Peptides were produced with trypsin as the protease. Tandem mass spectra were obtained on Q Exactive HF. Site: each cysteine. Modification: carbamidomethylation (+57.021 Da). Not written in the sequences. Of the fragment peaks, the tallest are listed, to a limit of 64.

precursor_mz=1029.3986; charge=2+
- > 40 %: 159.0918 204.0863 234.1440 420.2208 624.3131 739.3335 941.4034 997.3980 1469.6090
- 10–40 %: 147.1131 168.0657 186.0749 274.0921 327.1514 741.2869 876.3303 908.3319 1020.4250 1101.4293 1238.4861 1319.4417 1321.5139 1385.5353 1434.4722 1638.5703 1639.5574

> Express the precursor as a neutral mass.
2056.783 Da, from (m/z − 1.00728) × 2.

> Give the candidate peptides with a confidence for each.
IEGDEEM(ox)HCSDDGFWSK
Chance of being right: 0.99

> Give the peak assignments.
{"parent-CH4SO++": 997.3980, "y2": 234.1440, "y5": 624.3131, "y3": 420.2208, "Imm-W": 159.0918, "y6": 739.3335, "y8": 941.4034, "y9": 1101.4293, "y1": 147.1131, "y15++": 908.3319, "y10": 1238.4861, "y15-CH4SO++": 876.3303, "b12": 1434.4722, "b14": 1638.5703, "y11": 1385.5353, "b11": 1319.4417}

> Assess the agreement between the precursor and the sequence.
The theoretical m/z is 1029.3962, which gives an error of +2.3 ppm.